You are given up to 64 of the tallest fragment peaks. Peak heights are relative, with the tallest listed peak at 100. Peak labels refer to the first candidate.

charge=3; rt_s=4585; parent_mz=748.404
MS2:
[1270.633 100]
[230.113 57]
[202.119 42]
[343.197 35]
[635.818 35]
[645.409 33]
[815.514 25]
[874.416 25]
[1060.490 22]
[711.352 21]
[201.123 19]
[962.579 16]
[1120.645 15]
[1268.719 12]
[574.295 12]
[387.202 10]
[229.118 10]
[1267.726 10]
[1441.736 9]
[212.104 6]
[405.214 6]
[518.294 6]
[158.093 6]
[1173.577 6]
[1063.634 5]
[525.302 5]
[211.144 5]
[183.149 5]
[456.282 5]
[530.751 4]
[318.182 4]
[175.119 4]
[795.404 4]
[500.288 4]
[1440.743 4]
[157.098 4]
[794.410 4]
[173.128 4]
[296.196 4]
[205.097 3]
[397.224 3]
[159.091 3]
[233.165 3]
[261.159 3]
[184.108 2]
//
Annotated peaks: 158.093 is y1-NH3, 159.091 is immonium W, 173.128 is int. LS-CO, 175.119 is y1, 183.149 is int. IP-CO, 201.123 is int. LS, 202.119 is a2, 205.097 is int. FG, 211.144 is int. IP, 212.104 is b2-H2O, 230.113 is b2, 233.165 is int. LF-CO, 261.159 is int. LF, 318.182 is int. LFG, 343.197 is b3, 397.224 is int. PLW, 405.214 is int. SLFG, 456.282 is b4, 525.302 is b5-H2O, 530.751 is y8²⁺, 574.295 is y5, 635.818 is y10²⁺, 711.352 is y6, 794.410 is y13²⁺, 874.416 is y7, 1060.490 is y8, 1173.577 is y9, 1270.633 is y10, 1440.743 is y12
ID: (cam)-TALLSLFGIPLWYHSQSPR
Certainty: medium
Neutral mass: 2242.190 Da

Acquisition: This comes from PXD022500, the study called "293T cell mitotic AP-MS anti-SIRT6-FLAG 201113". Sample source (organism): Homo sapiens. Sample conditions: strain: HEK293T; material: cells; treatment: paclitaxel (mitotic arrest); time: mitosis; medium: DMEM with 10% fetal bovine serum; extract: anti-FLAG immunoprecipitation, in-gel digest. The digest was prepared with trypsin. Recorded with HCD fragmentation (instrument: Q Exactive HF).